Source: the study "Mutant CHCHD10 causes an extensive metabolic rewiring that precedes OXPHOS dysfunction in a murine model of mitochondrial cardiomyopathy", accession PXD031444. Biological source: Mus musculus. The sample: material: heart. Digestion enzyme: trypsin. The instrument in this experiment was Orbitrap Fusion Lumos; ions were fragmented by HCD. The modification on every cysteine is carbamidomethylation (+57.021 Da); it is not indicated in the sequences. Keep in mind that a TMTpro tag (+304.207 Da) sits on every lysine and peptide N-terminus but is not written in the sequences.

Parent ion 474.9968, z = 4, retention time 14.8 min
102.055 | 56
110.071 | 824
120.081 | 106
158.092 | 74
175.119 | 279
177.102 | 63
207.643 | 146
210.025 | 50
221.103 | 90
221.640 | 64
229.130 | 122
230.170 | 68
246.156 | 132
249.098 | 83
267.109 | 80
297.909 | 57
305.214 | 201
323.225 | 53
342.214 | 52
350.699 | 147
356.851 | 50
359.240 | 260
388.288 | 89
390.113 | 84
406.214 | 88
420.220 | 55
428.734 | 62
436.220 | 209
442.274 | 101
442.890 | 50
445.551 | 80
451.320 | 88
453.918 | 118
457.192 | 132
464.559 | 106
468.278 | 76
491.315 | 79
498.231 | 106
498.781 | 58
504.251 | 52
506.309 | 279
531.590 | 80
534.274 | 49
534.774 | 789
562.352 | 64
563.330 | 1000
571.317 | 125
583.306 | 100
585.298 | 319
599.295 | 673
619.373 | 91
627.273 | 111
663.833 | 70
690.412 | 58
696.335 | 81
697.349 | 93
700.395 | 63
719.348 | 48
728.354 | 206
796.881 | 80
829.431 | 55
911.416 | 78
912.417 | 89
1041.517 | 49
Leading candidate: HEERPDEHGFIAR
Match confidence: near certain
Modified residues: only the fixed ones | Calculated monoisotopic mass: 1895.9563 Da | Precursor error: +0.9 ppm | Observed mass: 1895.958 Da | Stretches of unproven order: E3-R4, P5-D6
Annotated peaks:
102.055 | 56 [E immonium]
110.071 | 824 [H immonium]
120.081 | 106 [F immonium]
158.092 | 74 [y(1)-17]
175.119 | 279 [y(1)]
177.102 | 63 [n/a]
207.643 | 146 [n/a]
210.025 | 50 [n/a]
221.103 | 90 [n/a]
221.640 | 64 [b(1)^2]
229.130 | 122 [y(2)-17]
230.170 | 68 [n/a]
246.156 | 132 [y(2)]
249.098 | 83 [internal-EH-18]
267.109 | 80 [internal-EH]
297.909 | 57 [n/a]
305.214 | 201 [cleaved tag]
323.225 | 53 [n/a]
342.214 | 52 [y(3)-17]
350.699 | 147 [y(6)^2]
356.851 | 50 [b(6)^3]
359.240 | 260 [y(3)]
388.288 | 89 [n/a]
390.113 | 84 [n/a]
406.214 | 88 [y(7)-18^2]
420.220 | 55 [b(4)-17^2]
428.734 | 62 [b(4)^2]
436.220 | 209 [n/a]
442.274 | 101 [b(1)]
442.890 | 50 [y(11)^3]
445.551 | 80 [b(8)^3]
451.320 | 88 [n/a]
453.918 | 118 [n/a]
457.192 | 132 [n/a]
464.559 | 106 [b(9)^3]
468.278 | 76 [n/a]
491.315 | 79 [n/a]
498.231 | 106 [internal-ERPD]
498.781 | 58 [n/a]
504.251 | 52 [n/a]
506.309 | 279 [y(4)]
531.590 | 80 [n/a]
534.274 | 49 [n/a]
534.774 | 789 [b(6)^2]
562.352 | 64 [n/a]
563.330 | 1000 [y(5)]
571.317 | 125 [b(2)]
583.306 | 100 [n/a]
585.298 | 319 [n/a]
599.295 | 673 [b(7)^2]
619.373 | 91 [n/a]
627.273 | 111 [n/a]
663.833 | 70 [y(11)^2]
690.412 | 58 [n/a]
696.335 | 81 [b(9)^2]
697.349 | 93 [n/a]
700.395 | 63 [y(6)]
719.348 | 48 [y(12)-18^2]
728.354 | 206 [y(12)^2]
796.881 | 80 [n/a]
829.431 | 55 [y(7)]
911.416 | 78 [n/a]
912.417 | 89 [n/a]
1041.517 | 49 [y(9)]